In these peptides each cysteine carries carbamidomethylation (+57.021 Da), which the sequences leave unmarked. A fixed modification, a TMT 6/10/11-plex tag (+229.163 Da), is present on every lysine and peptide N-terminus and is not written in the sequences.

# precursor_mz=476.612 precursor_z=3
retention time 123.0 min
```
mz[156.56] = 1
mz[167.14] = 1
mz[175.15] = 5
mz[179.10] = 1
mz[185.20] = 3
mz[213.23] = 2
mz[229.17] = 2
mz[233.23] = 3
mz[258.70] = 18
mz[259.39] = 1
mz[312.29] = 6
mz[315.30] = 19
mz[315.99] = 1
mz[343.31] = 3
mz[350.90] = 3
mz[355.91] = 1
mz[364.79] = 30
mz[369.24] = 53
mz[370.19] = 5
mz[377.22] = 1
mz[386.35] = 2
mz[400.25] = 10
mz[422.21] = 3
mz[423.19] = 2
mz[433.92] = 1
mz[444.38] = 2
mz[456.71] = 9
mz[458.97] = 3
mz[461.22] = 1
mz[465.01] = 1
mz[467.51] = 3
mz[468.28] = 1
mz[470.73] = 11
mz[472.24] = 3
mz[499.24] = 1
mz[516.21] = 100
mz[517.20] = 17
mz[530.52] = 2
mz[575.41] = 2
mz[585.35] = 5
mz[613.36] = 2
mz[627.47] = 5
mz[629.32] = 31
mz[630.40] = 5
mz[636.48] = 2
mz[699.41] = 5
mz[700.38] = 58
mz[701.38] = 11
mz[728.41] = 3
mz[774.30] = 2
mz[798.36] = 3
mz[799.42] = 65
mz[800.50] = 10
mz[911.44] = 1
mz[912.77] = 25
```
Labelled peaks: y1 = 175.15, y2 = 312.29, y3 = 369.24, y3++ = 185.20, y4 = 516.21, y4++ = 258.70, y5 = 629.32, y6 = 728.41, y6++ = 364.79, y7++ = 422.21, b1 = 343.31, b2 = 472.24, b3 = 585.35, b4 = 700.38, b5 = 799.42, b5++ = 400.25, b6++ = 456.71, b9++ = 627.47, y5++ or a1 = 315.30, prec-H2O+++ = 470.73, y3 iso1 = 370.19, y4 iso1 = 517.20, y5 iso1 = 630.40, b4 iso1 = 701.38, b5 iso1 = 800.50
Match: LELDVLFGHR, confident
Theoretical neutral mass: 1426.8135 Da
Cleavages seen: 9 of 9
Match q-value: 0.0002
Protein: Narbonolide/10-deoxymethynolide synthase PikA1 (PAPYR_8948, A0ABQ8U9J5)

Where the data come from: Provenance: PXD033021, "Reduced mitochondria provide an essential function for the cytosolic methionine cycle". Derived from Paratrimastix pyriformis. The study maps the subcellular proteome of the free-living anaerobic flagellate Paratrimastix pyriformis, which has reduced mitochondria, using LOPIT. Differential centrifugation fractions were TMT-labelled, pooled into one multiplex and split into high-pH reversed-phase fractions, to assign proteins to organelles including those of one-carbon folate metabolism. The sample: material: cells; tmt channels: differential centrifugation subcellular fractions (LOPIT). The peptides come from proteins digested with trypsin. Spectra were recorded on Orbitrap Fusion using CID fragmentation. Fragments were measured at unit resolution, so match them within 0.5 m/z.